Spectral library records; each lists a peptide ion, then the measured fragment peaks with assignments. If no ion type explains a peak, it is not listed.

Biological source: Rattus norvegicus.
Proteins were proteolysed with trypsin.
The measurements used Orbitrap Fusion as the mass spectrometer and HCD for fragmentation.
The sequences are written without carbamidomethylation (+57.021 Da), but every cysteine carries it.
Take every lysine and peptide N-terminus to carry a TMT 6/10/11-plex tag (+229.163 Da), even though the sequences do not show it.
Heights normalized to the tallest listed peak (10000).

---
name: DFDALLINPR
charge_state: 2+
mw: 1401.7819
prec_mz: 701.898
mz_array: [120.081, 158.092, 175.119, 230.170, 255.145, 272.172, 334.140, 345.198, 369.189, 386.215, 447.224, 492.266, 499.298, 607.293, 612.383, 678.330, 725.466, 763.419, 791.414, 796.504, 904.498, 911.530, 1017.582, 1058.599, 1131.625]
intensity_array: [3562, 818, 1790, 9230, 4134, 3799, 798, 3064, 2428, 669, 704, 749, 799, 6986, 830, 7222, 730, 1659, 10000, 6902, 5294, 871, 1161, 3905, 688]
ion: ["immonium F", "y1-NH3", "y1", "tag ion", "y2-NH3", "y2", "internal-FDA", "b1", "y3-NH3", "y3", "internal-FDAL", "b2", "y4", "b3", "y5", "b4", "y6", "a5", "b5", "y7", "b6", "y8", "b7", "y9", "b8"]
Confidence: almost certain

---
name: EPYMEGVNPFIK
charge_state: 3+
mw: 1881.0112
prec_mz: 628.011
mz_array: [120.081, 136.076, 187.071, 212.103, 217.133, 230.170, 233.128, 245.128, 261.090, 261.123, 318.112, 331.218, 358.211, 359.172, 359.213, 367.245, 376.276, 392.163, 456.266, 489.360, 578.228, 591.334, 619.329, 636.429, 722.375, 733.481, 750.370, 830.497, 847.524, 851.417, 879.412, 908.438, 918.423, 936.434, 1007.507, 1035.502, 1149.544]
intensity_array: [1340, 636, 281, 342, 2944, 4966, 643, 1153, 898, 641, 527, 1450, 301, 513, 5908, 1278, 10000, 290, 1414, 9087, 327, 2111, 8911, 4944, 1699, 7446, 5312, 326, 1006, 1005, 4060, 557, 427, 9604, 1283, 1133, 1387]
ion: ["immonium F", "immonium Y", "internal-EG", "internal-NP", "internal-PF-CO", "tag ion", "internal-PY-CO", "internal-PF", "internal-ME", "internal-PY", "internal-MEG", "a1", "internal-PFI", "internal-NPF", "b1", "y4²⁺", "y1", "internal-PYM", "b2", "y2", "internal-PYMEG", "a3", "b3", "y3", "a4", "y4", "b4", "y5-NH3", "y5", "a5", "b5", "a6", "b6-H2O", "b6", "a7", "b7", "b8"]
Confidence: almost certain

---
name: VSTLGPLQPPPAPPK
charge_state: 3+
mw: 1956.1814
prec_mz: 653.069
mz_array: [141.102, 167.118, 169.097, 195.113, 230.170, 237.168, 266.150, 285.694, 301.244, 329.239, 339.203, 363.203, 369.740, 376.276, 416.271, 418.266, 466.792, 473.329, 489.324, 499.309, 517.319, 552.371, 570.382, 602.407, 612.392, 630.403, 641.419, 687.424, 738.472, 835.525, 869.567, 897.561, 932.578, 997.624, 1025.619]
intensity_array: [794, 938, 847, 1292, 7290, 657, 1920, 6447, 1052, 1679, 589, 1544, 871, 7839, 1430, 8338, 1331, 4755, 782, 1070, 3887, 571, 10000, 879, 562, 2902, 1781, 9516, 2912, 2312, 1609, 1861, 757, 847, 1891]
ion: ["internal-PA-CO", "internal-PP-CO", "internal-PA", "internal-PP", "tag ion", "y2²⁺", "internal-PPA", "y3²⁺", "a1", "b1", "internal-PLQ", "internal-PPPA", "y5²⁺", "y1", "b2", "y6²⁺", "y7²⁺", "y2", "a3", "b3-H2O", "b3", "y3-H2O", "y3", "a4", "b4-H2O", "b4", "y4", "b5", "y5", "y6", "a7", "b7", "y7", "a8", "b8"]
Confidence: almost certain